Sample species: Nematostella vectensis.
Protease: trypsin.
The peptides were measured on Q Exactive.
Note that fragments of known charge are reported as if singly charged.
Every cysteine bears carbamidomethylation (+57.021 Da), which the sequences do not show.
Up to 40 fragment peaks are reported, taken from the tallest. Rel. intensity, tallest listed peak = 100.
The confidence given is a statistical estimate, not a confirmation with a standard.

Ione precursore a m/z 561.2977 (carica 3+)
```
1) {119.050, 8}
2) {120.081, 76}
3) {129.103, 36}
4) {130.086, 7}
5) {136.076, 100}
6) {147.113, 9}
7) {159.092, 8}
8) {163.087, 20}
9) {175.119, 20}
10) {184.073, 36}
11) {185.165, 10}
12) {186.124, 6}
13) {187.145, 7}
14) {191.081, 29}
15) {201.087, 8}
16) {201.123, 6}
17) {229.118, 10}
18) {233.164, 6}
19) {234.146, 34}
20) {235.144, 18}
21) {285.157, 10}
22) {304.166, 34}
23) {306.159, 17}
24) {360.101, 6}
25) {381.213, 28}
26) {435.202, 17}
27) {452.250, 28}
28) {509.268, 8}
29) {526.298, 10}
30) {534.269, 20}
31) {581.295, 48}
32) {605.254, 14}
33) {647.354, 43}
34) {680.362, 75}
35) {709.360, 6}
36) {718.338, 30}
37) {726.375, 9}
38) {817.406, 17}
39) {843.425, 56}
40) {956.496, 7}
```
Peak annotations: 120.08 -> F immonium; 129.10 -> y(1)-H2O; 130.09 -> y(1)-NH3; 136.08 -> Y immonium; 147.11 -> y(1); 201.09 -> internal AE; 201.12 -> internal VE-CO; 229.12 -> internal VE; 234.15 -> y(2); 285.16 -> internal GLN; 381.21 -> y(3); 452.25 -> y(4); 509.27 -> b(6)-NH3; 526.30 -> b(6); 534.27 -> y(9)-H2O++; 581.30 -> y(5); 680.36 -> y(6); 726.38 -> b(8); 843.43 -> y(7)
Peptide: AAGLNVAELYVEAFSK, firm, 99%
Modified residues: none
Formula: C77H120N18O24
Share of listed intensity explained: 62%
Neutral mass: 1680.871 Da
Stretches of unproven order: A1-V6, A7-E8